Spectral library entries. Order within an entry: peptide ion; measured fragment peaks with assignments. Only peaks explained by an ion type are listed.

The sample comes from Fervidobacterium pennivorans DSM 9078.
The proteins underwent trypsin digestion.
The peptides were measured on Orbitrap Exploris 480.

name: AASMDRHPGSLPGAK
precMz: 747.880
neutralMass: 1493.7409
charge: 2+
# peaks
129.103/326 "y1-H2O"
130.087/95 "y1-NH3"
147.113/299 "y1"
200.140/316 "y2-H2O"
218.151/107 "y2"
226.119/184 "internal PGA"
372.225/999 "y4"
496.723/107 "b10-H2O++"
505.728/97 "b10++"
510.292/126 "y10++"
553.264/133 "b11-H2O++"
562.271/133 "b11++"
632.284/162 "b6"
639.308/115 "b13++"
726.418/202 "y8"
739.369/177 "parent-NH3++"
769.343/264 "b7"
1095.538/508 "a11"
1123.535/546 "b11"
How sure: confident, 99%

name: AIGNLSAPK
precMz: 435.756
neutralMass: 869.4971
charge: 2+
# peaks
129.102/371 "y1-H2O"
130.086/46 "y1-NH3"
147.113/70 "y1"
157.133/999 "a2"
185.129/152 "b2"
226.155/51 "y2-H2O"
244.166/425 "y2"
285.155/46 "internal IGN"
315.203/86 "y3"
402.238/95 "y4"
686.382/628 "y7"
How sure: confident, 99%

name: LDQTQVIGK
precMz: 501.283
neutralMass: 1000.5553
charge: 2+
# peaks
129.102/999 "y1-H2O"
130.086/109 "y1-NH3"
147.112/223 "y1"
186.123/162 "y2-H2O"
201.123/163 "a2"
204.133/272 "y2"
229.115/102 "b2"
299.206/116 "y3-H2O"
317.217/160 "y3"
645.391/127 "y6"
756.426/88 "y7-NH3"
773.448/203 "y7"
888.475/211 "y8"
How sure: confident, 99%